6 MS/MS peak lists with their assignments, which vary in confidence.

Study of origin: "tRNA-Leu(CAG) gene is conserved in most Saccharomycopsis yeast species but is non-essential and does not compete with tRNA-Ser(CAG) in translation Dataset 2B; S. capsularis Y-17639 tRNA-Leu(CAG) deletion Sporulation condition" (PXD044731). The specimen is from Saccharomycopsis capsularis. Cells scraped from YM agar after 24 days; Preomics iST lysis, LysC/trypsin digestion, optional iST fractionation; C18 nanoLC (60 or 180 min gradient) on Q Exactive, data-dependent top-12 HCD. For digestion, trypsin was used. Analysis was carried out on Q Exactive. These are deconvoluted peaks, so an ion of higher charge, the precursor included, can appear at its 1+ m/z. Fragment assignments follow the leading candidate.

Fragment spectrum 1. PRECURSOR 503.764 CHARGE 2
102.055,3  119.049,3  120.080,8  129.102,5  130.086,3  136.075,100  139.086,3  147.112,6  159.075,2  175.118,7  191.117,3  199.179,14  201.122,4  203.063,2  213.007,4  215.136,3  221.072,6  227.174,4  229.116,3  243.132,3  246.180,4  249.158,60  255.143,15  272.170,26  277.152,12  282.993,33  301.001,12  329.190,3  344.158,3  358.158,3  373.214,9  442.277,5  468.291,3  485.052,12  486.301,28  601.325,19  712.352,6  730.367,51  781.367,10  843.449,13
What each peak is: nothing assigned
Rank 1: no confident match
Precursor neutral mass: 1005.513 Da

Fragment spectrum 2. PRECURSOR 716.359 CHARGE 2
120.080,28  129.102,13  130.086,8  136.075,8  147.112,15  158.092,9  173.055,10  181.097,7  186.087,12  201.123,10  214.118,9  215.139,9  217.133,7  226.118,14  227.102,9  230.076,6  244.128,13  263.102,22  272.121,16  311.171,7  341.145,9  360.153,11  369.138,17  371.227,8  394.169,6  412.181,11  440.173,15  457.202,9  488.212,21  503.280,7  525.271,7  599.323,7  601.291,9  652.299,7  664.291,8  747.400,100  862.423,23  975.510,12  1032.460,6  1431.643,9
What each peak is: immonium F at 120.080, y1-H2O at 129.102, y1-NH3 at 130.086, y1 at 147.112, internal NA-CO at 158.092, b2 at 173.055, internal NA at 186.087, internal VN at 214.118, a3 at 244.128, internal FD at 263.102, b3 at 272.121, internal DPF at 360.153, b4-NH3 at 369.138, y3-NH3 at 371.227, b5-NH3 at 440.173, b5 at 457.202, internal PFDQ at 488.212, y4 at 503.280, internal PFDQI at 601.291, y6 at 747.400, y7 at 862.423, y8 at 975.510
Rank 1: N[+0.9840]GVNALDPFDQIK
Confidence: fairly confident, 95%
Next best: n/a
Matched intensity: 72%
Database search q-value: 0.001
Precursor neutral mass: 1430.703 Da

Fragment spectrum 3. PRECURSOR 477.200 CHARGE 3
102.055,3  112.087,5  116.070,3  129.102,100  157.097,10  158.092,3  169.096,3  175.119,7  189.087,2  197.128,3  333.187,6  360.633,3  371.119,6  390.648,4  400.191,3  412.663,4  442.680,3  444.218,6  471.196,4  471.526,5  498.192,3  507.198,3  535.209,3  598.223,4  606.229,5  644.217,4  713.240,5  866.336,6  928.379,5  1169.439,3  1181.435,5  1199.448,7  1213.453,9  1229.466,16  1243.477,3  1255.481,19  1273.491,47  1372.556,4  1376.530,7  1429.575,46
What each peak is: nothing assigned
Rank 1: no reliable match
Precursor neutral mass: 1428.578 Da

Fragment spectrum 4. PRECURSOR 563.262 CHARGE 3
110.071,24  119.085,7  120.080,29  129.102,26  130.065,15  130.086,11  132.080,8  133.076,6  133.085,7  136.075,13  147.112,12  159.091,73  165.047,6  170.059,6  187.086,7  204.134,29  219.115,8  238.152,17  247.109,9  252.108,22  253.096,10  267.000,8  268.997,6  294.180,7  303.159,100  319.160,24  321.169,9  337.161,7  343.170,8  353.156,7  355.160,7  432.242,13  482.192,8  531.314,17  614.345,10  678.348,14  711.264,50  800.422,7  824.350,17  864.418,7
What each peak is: immonium H at 110.071, y1-H2O at 129.102, y1-NH3 at 130.086, y1 at 147.112, immonium W at 159.091, y2 at 204.134, internal M[+15.9949]V-CO at 219.115, internal M[+15.9949]V at 247.109, b2 at 252.108, y3 at 319.160, b3 at 353.156, y4 at 432.242, y5 at 531.314, y6-CH4SO at 614.345, y6 at 678.348, b6 at 711.264, y7-CH4SO at 800.422, b7 at 824.350, y7 at 864.418
Rank 1: HNTAD[+57.0215]DLWM[+15.9949]VIDGK
Confidence: doubtful, 35%
Next best: HNTADD[+57.0215]LWM[+15.9949]VIDGK [doubtful, 35%]; anything else [doubtful, 30%]
Positional isomers that this scan does not fully resolve.
Precursor neutral mass: 1686.764 Da

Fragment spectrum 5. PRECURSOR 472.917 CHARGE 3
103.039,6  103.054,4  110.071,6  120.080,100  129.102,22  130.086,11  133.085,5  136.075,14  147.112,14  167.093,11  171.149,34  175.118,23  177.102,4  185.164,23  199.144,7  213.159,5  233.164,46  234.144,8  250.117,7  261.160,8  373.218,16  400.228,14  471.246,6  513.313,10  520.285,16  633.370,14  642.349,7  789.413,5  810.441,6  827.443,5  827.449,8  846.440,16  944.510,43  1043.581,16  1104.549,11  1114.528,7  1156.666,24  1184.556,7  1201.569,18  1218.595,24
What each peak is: immonium H at 110.071, immonium F at 120.080, immonium Y at 136.075, a2 at 171.149, y1 at 175.118, b2 at 199.144, internal LF-CO at 233.164, internal LF at 261.160, y3 at 373.218, y7(2+) at 471.246, y4 at 520.285, y5 at 633.370, y6 at 827.449, y8 at 1104.549, y9-NH3 at 1201.569, y9 at 1218.595
Rank 1: VVNYNH[+57.0215]LFPTR
Confidence: fairly confident, 90%
Next best: n/a
Matched intensity: 55%
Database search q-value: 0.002
Precursor neutral mass: 1415.729 Da

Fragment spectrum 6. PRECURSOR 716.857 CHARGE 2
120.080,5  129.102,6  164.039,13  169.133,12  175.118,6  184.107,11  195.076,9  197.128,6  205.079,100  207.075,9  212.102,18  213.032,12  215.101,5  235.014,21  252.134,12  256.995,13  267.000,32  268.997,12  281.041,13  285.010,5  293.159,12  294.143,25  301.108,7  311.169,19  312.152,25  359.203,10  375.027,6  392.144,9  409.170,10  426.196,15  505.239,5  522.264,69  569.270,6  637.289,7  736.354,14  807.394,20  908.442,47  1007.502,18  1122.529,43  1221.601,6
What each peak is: nothing assigned
Rank 1: unassigned
Precursor neutral mass: 1431.699 Da